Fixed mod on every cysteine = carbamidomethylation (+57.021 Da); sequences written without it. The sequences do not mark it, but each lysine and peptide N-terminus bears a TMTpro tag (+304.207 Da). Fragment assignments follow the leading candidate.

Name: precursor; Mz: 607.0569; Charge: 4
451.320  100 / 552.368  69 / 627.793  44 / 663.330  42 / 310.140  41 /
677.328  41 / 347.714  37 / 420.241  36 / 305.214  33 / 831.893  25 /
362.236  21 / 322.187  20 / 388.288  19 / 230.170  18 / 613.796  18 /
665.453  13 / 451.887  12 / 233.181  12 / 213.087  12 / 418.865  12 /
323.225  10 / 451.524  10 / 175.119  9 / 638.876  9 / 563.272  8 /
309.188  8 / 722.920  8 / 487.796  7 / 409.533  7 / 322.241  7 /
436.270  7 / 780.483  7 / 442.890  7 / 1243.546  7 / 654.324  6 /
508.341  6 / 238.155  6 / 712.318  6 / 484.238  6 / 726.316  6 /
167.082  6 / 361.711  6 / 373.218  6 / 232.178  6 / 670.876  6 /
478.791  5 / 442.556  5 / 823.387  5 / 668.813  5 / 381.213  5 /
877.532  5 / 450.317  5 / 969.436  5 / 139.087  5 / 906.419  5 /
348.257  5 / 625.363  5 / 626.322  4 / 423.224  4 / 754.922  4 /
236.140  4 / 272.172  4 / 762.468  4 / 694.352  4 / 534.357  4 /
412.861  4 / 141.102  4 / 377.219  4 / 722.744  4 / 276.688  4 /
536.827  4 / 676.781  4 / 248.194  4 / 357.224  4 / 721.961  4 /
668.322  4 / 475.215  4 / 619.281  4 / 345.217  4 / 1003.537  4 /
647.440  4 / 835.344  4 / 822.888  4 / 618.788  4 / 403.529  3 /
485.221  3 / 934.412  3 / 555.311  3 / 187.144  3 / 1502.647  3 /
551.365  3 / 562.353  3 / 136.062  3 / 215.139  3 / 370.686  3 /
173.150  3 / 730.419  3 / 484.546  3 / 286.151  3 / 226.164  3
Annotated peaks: 187.144 IT-CO internal, 213.087 PD internal, 215.139 IT internal, 226.164 y1++, 276.688 y2++, 286.151 RE internal, 305.214 cleaved tag, 310.140 PPD internal, 370.686 b4-H3PO4++, 420.241 b1, 423.224 EVPP internal, 451.320 y1, 451.524 b8+++, 478.791 y6-H2O++, 484.546 b9+++, 485.221 b6-H3PO4++, 487.796 y6++, 534.357 y2-H2O, 552.368 y2, 563.272 b7-H3PO4++, 626.322 b3-H3PO4, 627.793 b8-H3PO4++, 647.440 y3-H2O, 665.453 y3, 676.781 b8++, 677.328 b9-H3PO4++, 726.316 b9++, 762.468 y4-H2O, 780.483 y4, 831.893 b12-H3PO4++, 877.532 y5, 969.436 b6-H3PO4
Sequences that fit: {"DHS[Phospho]NNDREVPPDITK": "99%"}
Mods: phosphorylation on S3
Monoisotopic mass: 2424.1932 Da
Mass error: +2.2 ppm
Bonds covered: 8 of 14
Protein's organism: Mus musculus
Precursor neutral mass: 2424.198 Da
Order taken from the database: H2-E8

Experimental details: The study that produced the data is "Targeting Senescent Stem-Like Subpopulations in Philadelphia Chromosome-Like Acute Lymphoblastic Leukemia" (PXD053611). Derived from Mus musculus. Conditions of this sample: run type: fraction series; material: leukemia cells from xenograft; health: CRLF2-rearranged Ph-like B-cell acute lymphoblastic leukemia; treatment: ruxolitinib in vivo; extract: TiO2 phosphopeptide enrichment; mixed channels: ruxolitinib 0, 3, 7, 28, 56 days in two xenograft models; fraction: 10. Proteolysis: trypsin. Tandem mass spectra were obtained on Q Exactive HF by means of HCD fragmentation.